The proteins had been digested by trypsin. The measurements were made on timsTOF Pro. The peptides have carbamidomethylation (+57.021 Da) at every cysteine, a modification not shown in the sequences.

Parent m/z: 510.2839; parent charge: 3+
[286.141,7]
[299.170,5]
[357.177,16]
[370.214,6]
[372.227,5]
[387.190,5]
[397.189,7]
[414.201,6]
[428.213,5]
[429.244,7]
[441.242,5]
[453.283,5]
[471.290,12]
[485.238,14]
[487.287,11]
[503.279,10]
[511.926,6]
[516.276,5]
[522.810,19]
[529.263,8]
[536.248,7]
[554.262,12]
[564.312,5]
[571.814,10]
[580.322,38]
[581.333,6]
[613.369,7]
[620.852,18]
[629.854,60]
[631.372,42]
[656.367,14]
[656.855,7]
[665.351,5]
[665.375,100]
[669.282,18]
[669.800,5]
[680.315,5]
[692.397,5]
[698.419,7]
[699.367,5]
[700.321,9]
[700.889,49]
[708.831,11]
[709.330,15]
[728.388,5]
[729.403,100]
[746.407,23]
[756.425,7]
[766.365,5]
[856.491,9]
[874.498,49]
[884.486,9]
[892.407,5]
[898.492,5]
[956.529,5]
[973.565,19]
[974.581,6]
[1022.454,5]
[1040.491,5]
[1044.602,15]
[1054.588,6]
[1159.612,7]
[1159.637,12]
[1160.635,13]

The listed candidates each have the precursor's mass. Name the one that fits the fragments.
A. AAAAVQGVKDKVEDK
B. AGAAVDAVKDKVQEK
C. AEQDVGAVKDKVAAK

Option B: AGAAVDAVKDKVQEK. b and y ions that find a matching peak: 1 for A, 16 for B and 2 for C.

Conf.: 99%
Fragment annotation:
503.279,y4
631.372,y5
746.407,y6
874.498,y7
973.565,y8
487.287,y8++
1044.602,y9
522.810,y9++
1159.637,y10
580.322,y10++
629.854,y11++
665.375,y12++
700.889,y13++
729.403,y14++
370.214,b5
485.238,b6
387.190,y3-NH3
613.369,y5-H2O
728.388,y6-H2O
856.491,y7-H2O
429.244,y7-NH3++
956.529,y8-NH3
571.814,y10-NH3++
620.852,y11-H2O++
656.367,y12-H2O++
656.855,y12-NH3++
286.141,internal AVD
299.170,internal GAAV
357.177,internal VQE
372.227,internal KDK
471.290,internal VKDK
1160.635,y10 isotope